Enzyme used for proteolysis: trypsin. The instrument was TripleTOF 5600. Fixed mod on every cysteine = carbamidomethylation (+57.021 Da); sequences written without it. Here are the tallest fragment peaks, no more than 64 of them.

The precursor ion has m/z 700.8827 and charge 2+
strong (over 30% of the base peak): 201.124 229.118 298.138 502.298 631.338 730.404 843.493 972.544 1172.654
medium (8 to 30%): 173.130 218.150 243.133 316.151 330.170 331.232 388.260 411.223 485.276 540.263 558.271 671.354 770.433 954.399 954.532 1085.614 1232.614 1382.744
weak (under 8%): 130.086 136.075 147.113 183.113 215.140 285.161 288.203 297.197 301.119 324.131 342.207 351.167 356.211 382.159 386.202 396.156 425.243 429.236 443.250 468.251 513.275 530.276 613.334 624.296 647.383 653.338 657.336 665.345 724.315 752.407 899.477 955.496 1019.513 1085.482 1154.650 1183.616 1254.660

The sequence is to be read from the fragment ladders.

Charge 2+ and m/z 700.8827 put the neutral mass of the precursor at 1399.751 Da.

From a start of water plus a proton (19.018), the y ions read from the C-terminal end:
y1 147.113: +128.095 = K
y2 218.150: +71.037 = A
y3 331.232: +113.082 = L/I
y4 388.260: +57.028 = G
y5 502.298: +114.038 = N
y6 631.338: +129.040 = E
y7 730.404: +99.066 = V
y8 843.493: +113.089 = L/I
y9 972.544: +129.051 = E
y10 1085.614: +113.070 = L/I
y11 1172.654: +87.040 = S
The gap from the last y ion to the whole peptide (MH+) is 228.10, which corresponds to a gap, perhaps D + L/I, or E + V, or M + P, or N + N

b ladder as read from the N-terminus, with a proton (1.007) as the base:
b2 229.118: +228.111 = a gap, perhaps D + L/I, or E + V, or M + P
b3 316.151: +87.033 = S
b4 429.236: +113.085 = L/I
b5 558.271: +129.035 = E
b6 671.354: +113.083 = L/I
b7 770.433: +99.079 = V
b8 899.477: +129.044 = E
b(n) 1183.616: +284.139 = a gap, perhaps F + H
b(n) 1254.660: +71.044 = A
Difference between MH+ less water and the last b ion: 128.09 = K

These steps get as far as (228.111 Da)SLELVENGLAK, leaving the gaps open. Each L may be isoleucine.

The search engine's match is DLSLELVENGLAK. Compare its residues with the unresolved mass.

228.111 = DL (calculated 228.111)
Total: 1399.756 Da calculated, 1399.751 Da from the precursor.

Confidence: 0.99
Matched peaks:
147.113	y1 +K
218.150	y2 +A
331.232	y3 +L
388.260	y4 +G
502.298	y5 +N
631.338	y6 +E
730.404	y7 +V
843.493	y8 +L
972.544	y9 +E
1085.614	y10 +L
1172.654	y11 +S
229.118	b2 +DL
316.151	b3 +S
429.236	b4 +L
558.271	b5 +E
671.354	b6 +L
770.433	b7 +V
899.477	b8 +E
1183.616	b11 +NGL
1254.660	b12 +A
130.086	y1-NH3
485.276	y5-NH3
613.334	y6-H2O
954.532	y9-H2O
955.496	y9-NH3
1154.650	y11-H2O
298.138	b3-H2O
411.223	b4-H2O
540.263	b5-H2O
653.338	b6-H2O
752.407	b7-H2O
201.124	a2
215.140	internal LE-CO
243.133	internal LE
443.250	internal LSLE